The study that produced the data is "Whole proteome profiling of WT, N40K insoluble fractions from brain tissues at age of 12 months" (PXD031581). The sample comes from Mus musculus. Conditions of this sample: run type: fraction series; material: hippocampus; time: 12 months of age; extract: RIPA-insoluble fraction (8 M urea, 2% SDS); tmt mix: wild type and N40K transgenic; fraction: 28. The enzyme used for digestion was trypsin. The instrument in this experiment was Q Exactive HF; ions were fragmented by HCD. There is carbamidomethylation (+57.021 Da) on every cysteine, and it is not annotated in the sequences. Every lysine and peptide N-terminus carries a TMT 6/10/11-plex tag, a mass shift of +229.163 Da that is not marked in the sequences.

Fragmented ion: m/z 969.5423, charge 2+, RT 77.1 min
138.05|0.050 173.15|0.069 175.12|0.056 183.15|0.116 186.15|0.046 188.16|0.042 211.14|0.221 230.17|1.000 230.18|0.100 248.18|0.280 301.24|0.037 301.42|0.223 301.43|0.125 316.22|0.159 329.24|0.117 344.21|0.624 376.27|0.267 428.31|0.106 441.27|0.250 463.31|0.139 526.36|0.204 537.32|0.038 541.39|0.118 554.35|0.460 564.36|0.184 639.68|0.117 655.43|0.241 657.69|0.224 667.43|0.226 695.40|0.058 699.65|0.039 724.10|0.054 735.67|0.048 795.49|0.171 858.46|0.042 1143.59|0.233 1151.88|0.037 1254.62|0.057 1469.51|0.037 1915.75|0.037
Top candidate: NPLIQPTSYMTSK
ID confidence: 99%
PTMs: only the fixed ones
Elemental formula: C81[13C]8H146N18[15N]2O25S
Theoretical neutral mass: 1937.0698 Da
Bond coverage: 10 of 12
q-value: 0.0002
Source protein: Transcription factor HIVEP2 (Hivep2, Q3UHF7)
Position in protein: 1157-1169
Taxon: Mus musculus
Stretches of unproven order: P6-S8
Fragment ions:
183.15  internal-PL-CO
211.14  internal-PL
230.17  tag ion
316.22  a1
344.21  b1
376.27  y1
441.27  b2
463.31  y2
526.36  a3
537.32  b3-NH3
554.35  b3
564.36  y3
667.43  b4
695.40  y4
795.49  b5
858.46  y5
1143.59  y8
1254.62  y9-NH3